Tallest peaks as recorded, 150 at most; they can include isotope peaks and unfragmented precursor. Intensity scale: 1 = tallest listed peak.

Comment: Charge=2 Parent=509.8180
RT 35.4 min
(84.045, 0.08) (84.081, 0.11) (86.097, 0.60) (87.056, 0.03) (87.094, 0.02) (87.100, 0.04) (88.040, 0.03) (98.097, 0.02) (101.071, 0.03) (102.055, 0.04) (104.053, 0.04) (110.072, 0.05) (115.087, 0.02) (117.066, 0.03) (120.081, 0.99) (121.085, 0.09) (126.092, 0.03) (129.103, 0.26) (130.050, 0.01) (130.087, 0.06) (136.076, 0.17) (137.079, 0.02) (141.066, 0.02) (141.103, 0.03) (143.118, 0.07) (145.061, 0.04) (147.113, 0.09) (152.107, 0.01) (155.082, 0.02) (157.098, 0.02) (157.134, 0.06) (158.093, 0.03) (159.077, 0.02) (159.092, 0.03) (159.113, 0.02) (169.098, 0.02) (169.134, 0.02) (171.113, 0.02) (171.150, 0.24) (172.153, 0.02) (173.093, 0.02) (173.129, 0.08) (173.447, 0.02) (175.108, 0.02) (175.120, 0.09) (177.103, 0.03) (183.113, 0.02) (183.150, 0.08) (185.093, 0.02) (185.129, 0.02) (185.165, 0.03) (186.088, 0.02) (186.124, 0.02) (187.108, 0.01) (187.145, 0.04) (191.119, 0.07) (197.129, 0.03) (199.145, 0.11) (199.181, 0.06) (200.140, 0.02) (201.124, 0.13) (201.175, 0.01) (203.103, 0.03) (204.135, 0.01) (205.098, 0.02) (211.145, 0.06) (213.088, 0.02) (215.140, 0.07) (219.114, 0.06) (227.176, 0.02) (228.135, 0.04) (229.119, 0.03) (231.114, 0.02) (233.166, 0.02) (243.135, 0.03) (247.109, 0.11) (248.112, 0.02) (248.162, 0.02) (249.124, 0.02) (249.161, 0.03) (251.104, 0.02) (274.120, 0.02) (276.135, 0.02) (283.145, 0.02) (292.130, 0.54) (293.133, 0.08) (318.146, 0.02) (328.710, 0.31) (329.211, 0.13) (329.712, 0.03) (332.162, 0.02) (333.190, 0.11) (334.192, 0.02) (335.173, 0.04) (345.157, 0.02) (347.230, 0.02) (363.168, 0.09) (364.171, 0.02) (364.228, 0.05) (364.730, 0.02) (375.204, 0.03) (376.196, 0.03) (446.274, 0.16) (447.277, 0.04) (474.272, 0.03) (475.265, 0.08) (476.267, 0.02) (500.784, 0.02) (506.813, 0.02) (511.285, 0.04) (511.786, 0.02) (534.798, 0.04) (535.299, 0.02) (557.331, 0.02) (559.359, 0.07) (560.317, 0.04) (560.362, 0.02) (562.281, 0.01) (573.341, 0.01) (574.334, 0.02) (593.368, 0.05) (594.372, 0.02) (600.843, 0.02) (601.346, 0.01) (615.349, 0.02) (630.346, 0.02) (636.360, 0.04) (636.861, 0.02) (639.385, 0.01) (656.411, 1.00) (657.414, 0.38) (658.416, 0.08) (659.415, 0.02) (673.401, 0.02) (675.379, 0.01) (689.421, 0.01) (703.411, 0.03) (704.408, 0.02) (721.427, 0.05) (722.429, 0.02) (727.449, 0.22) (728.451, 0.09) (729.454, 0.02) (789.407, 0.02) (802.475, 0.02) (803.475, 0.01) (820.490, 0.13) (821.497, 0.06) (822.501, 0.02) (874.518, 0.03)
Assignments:
| m/z | ion |
|---|---|
| 147.113 | y1 |
| 248.162 | y2 |
| 347.230 | y3 |
| 593.368 | y5 |
| 721.427 | y6 |
| 820.490 | y7 |
| 199.145 | b2 |
| 573.341 | b5 |
| 129.103 | y1-H2O |
| 130.087 | y1-NH3 |
| 215.140 | y4-NH3^2 |
| 703.411 | y6-H2O |
| 171.150 | a2 |
| 375.204 | int VQF |
| 474.272 | int VVQF |
| 84.045 | imm(Q-NH3) |
| 84.081 | imm(K-NH3) |
| 101.071 | imm(Q) |
| 120.081 | imm(F) |
| 121.085 | imm(F) 13C |
| 172.153 | a2 13C |
| 594.372 | y5 13C |
| 704.408 | y6-H2O 13C |
| 722.429 | y6 13C |
| 821.497 | y7 13C |
| 822.501 | y7 13C2 |
Rank 1: VVVQFVVTK, probability 0.99
Molecular formula: C49H83N11O12
Theoretical neutral mass: 1017.6223 Da
Backbone bonds with an ion: 7 of 8
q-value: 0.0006
Measured neutral mass: 1017.621 Da
Likely interfering peptide: SGFAPIIGTR, 2+, precursor 509.79. Ions: b2 145.061, y1 175.120, b3 292.130, y3 333.190, b4 363.168, y4 446.274, y5 559.359, y6 656.411, y7 727.449, y8 874.518

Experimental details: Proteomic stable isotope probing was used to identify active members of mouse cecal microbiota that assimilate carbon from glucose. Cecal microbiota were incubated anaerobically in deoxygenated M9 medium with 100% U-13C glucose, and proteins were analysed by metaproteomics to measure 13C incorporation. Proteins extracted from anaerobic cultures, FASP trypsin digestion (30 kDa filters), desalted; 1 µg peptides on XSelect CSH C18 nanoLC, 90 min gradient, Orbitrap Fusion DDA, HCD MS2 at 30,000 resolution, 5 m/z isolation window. Recorded for this sample: organism: mouse cecal microbiota; treatment: 100% U-13C glucose labelling; medium: deoxygenated M9 medium with 0.3 g/L sodium thioglycolate; setting: anaerobic incubation. The proteins underwent trypsin digestion. The instrument in this experiment was Orbitrap Fusion Lumos; ions were fragmented by HCD.